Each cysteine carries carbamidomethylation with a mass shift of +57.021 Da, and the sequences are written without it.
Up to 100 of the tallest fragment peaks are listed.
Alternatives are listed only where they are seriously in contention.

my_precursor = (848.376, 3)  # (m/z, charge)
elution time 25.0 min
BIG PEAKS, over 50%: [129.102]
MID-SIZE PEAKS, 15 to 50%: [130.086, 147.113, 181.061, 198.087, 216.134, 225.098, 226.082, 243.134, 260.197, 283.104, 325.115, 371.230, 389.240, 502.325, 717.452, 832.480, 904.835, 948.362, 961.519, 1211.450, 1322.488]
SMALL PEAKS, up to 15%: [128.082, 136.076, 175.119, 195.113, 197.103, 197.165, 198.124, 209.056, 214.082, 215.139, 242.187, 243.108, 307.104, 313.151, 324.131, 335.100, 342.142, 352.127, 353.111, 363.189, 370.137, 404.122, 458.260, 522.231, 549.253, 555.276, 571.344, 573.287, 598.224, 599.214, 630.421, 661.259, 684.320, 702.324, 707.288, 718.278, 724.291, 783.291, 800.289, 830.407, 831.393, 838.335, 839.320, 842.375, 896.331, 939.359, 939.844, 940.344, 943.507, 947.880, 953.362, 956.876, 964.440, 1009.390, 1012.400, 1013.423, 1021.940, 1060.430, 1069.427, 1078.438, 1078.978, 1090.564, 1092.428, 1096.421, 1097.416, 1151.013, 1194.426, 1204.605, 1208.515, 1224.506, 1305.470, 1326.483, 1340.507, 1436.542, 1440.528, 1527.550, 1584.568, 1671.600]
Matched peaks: 129.102 [y1-H2O] | 226.082 [b2-NH3] | 260.197 [y2] | 147.113 [y1] | 371.230 [y3-H2O] | 502.325 [y4] | 130.086 [y1-NH3] | 717.452 [y6] | 904.835 [b16-H2O²⁺] | 389.240 [y3] | 216.134 [internal SK] | 225.098 [b2-H2O] | 1322.488 [b12-NH3] | 243.134 [internal IE] | 948.362 [b17-H2O²⁺] | 961.519 [y8] | 832.480 [y7] | 283.104 [b3-NH3] | 661.259 [b12-H2O²⁺] | 136.076 [imm Y] | 1012.400 [b18-H2O²⁺] | 1151.013 [y20²⁺] | 215.139 [internal IE-CO] | 598.224 [b6-H2O] | 243.108 [b2] | 964.440 [y16²⁺] | 1436.542 [b13-NH3] | 458.260 [internal SKIE] | 1204.605 [y10] | 842.375 [parent-H2O³⁺] | 242.187 [y2-H2O] | 1078.978 [y18²⁺] | 599.214 [b6-NH3] | 370.137 [b4-NH3] | 522.231 [internal SDRY] | 630.421 [y5] | 1069.427 [b19-NH3²⁺] | 783.291 [b14-NH3²⁺] | 1090.564 [y9] | 943.507 [y8-H2O] | 718.278 [b13-H2O²⁺] | 800.289 [b8-H2O] | 198.124 [internal SK-H2O]
Proposed peptides:
* QNGSNDSDRYSDNEEDSKIELK | 99%
Matched intensity: 57%
Bond coverage: 13 of 21
Stretches of unproven order: Q1-N2, G3-S4, N5-D6, S7-D12

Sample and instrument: The sample derives from Homo sapiens. Recorded for this sample: strain: HEK293T; material: cells; genotype: overexpression of Flag-tagged Amuc_2172; treatment: bait: Flag-Amuc_2172; extract: anti-Flag immunoprecipitation. The digest was prepared with trypsin. Instrument: Orbitrap Fusion Lumos, HCD.